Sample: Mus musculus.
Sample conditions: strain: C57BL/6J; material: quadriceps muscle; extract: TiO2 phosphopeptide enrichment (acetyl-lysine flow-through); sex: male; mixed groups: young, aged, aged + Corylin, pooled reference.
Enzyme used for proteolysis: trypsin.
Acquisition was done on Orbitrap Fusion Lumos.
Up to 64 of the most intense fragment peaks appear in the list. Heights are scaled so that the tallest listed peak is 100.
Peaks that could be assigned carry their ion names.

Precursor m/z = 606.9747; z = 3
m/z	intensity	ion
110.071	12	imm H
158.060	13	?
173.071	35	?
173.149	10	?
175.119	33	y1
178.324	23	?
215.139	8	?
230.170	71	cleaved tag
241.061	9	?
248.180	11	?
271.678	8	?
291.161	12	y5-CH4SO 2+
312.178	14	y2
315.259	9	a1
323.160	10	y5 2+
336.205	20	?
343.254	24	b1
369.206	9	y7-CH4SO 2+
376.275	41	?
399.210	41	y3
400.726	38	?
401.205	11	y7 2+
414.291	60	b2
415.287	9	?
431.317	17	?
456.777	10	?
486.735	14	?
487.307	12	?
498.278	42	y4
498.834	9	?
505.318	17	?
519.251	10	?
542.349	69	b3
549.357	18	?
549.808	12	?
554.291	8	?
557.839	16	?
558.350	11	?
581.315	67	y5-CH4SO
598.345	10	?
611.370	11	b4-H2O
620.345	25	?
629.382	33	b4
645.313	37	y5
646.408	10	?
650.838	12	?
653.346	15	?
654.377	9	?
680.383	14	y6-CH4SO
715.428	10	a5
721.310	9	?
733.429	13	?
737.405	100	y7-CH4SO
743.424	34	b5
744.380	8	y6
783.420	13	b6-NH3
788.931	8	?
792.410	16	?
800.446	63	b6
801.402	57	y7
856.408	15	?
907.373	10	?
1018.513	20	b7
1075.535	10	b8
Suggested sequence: (tmt)-LAQSNGW(diox)GVM(ox)VSHR
Confidence in the match: probable
Mods: a TMT 6/10/11-plex tag on the N-terminus, dioxidation on W7 and oxidation on M10
Elemental formula: C74[13C]4H124N23[15N]O24S
Theoretical neutral mass: 1817.9046 Da
Precursor error: -1.3 ppm
Intensity explained: 63%
Cleavages seen: 13 of 13
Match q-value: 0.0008
Order not fixed by the main ion series: none